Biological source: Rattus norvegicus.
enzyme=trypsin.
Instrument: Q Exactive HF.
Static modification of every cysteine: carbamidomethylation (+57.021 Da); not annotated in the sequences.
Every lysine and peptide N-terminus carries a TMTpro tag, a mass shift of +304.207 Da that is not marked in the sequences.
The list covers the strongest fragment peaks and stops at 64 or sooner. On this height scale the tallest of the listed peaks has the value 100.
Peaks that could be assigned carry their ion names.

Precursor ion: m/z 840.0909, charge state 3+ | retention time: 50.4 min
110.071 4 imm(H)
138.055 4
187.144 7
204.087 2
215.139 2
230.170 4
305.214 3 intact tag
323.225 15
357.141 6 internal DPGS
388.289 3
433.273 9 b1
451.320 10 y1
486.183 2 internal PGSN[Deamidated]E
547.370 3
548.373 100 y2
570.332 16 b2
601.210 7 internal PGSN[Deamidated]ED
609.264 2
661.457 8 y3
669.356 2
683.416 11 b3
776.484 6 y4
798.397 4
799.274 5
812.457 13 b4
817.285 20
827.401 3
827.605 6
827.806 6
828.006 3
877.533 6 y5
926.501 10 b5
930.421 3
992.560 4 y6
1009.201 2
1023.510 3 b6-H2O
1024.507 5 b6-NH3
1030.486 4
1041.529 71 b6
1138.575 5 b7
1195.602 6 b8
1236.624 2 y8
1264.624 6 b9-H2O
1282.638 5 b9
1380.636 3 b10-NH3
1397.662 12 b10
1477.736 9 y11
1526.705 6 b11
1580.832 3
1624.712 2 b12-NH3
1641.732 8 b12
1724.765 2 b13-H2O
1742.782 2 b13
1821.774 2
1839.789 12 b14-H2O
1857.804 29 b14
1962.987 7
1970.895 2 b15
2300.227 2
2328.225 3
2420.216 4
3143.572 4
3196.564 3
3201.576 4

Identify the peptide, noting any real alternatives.
QHLENDPGSN[Deamidated]EDTDIPK
Confidence: very high, 99%
Next best: none in contention